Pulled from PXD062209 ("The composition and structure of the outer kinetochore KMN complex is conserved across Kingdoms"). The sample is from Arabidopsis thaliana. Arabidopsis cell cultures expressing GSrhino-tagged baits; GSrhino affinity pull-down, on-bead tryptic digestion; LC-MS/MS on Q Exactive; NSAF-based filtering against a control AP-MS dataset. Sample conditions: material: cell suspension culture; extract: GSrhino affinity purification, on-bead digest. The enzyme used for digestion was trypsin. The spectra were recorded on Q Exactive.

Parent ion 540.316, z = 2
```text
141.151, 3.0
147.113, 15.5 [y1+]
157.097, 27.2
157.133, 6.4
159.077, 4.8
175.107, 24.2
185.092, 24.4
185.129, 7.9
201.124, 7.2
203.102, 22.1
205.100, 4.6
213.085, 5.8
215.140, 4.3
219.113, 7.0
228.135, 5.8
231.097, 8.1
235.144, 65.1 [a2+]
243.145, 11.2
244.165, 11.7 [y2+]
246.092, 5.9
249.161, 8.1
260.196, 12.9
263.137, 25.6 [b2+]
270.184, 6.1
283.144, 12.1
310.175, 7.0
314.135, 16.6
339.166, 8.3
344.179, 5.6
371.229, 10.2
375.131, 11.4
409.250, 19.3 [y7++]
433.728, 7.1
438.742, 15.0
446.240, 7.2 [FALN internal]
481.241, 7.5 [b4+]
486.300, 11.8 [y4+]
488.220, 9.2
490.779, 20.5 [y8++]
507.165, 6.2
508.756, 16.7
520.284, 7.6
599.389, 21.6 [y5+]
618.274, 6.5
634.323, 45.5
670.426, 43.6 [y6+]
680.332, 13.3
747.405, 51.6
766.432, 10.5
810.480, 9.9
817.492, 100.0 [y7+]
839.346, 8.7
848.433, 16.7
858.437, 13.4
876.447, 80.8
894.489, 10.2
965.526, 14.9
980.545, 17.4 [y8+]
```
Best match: VYFALNKPK
Match confidence: very high, 99%
Chemical formula: C53H82N12O12
Backbone bonds with an ion: 7 of 8
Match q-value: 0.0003
Precursor neutral mass: 1078.617 Da
Order taken from the database: N6-K7